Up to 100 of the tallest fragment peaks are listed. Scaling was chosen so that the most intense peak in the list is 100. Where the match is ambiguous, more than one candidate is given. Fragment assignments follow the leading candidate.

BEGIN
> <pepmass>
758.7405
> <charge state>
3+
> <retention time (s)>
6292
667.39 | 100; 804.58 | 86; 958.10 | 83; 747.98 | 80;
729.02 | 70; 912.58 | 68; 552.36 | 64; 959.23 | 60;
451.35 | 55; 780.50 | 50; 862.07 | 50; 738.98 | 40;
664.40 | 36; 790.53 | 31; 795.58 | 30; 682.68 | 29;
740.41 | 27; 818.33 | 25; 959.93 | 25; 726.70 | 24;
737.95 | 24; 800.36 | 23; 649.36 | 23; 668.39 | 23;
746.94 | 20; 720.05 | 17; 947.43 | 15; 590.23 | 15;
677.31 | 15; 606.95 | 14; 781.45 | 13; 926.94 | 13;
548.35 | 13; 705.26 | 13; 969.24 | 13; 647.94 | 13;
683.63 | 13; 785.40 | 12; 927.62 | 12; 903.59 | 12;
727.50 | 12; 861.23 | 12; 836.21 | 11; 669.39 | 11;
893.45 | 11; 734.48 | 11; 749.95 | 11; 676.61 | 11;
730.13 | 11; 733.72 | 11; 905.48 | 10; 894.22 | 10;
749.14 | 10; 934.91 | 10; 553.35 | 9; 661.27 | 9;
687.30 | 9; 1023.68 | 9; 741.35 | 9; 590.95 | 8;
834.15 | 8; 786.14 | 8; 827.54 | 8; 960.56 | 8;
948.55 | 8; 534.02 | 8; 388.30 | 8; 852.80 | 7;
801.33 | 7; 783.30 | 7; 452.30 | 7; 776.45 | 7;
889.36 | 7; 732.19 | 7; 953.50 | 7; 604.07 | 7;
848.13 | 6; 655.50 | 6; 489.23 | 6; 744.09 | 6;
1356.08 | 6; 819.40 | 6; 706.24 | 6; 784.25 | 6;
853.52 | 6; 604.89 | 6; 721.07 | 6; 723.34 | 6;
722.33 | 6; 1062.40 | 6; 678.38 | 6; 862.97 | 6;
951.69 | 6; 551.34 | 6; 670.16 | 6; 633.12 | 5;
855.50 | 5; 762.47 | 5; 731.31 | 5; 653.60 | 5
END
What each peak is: y1+ +K(tmtpro) = 451.35; y2+ +T = 552.36; y3+ +D = 667.39; y4+ +L = 780.50; y5++ +K(tmtpro) = 606.95; y6++ +D = 664.40; y7++ +E = 729.02; y8++ +I = 785.40; y9++ +T = 836.21; y10++ +D = 893.45; y11++ +E = 958.10; y12++ +M = 1023.68; b4+ = 489.23; b6+ +DT = 705.26; b7+ +I = 818.33; b8+ +E = 947.43; b9+ +D = 1062.40; b10++ +K(tmtpro) = 747.98; b11++ +L = 804.58; b12++ +D = 862.07; b13++ +T = 912.58; y3-H2O+ = 649.36; y4-H2O+ = 762.47; b6-H2O+ = 687.30; b7-H2O+ = 800.36; b10-H2O++ = 738.98; b11-H2O++ = 795.58; b13-H2O++ = 903.59; y1+ iso1 = 452.30; y2+ iso1 = 553.35; y3+ iso1 = 668.39; b6+ iso1 = 706.24; y4+ iso1 = 781.45; b7-H2O+ iso1 = 801.33; b7+ iso1 = 819.40; b8+ iso1 = 948.55
Best candidate: DIMEDTIEDK(tmtpro)LDTK(tmtpro)
Match probability: 99%
Error: +1.7 ppm | Share of listed intensity explained: 60% | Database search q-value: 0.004 | Protein: Syntaxin-binding protein 1 (Stxbp1, P61765) | Organism: Rattus norvegicus | Measured neutral mass: 2273.200 Da | Stretches of unproven order: D1-I2

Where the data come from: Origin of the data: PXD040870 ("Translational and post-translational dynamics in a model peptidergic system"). Sample organism: Rattus norvegicus. Experimental condition: strain: Sprague Dawley; material: supraoptic nucleus (neuronal cell bodies); group: treatments mixed within TMT plex: control and 48 h water deprivation; fraction: 13. Enzyme: trypsin. Precursors were fragmented using CID; instrument: Orbitrap Fusion Lumos. Low-resolution MS/MS; allow 0.5 m/z on fragment masses.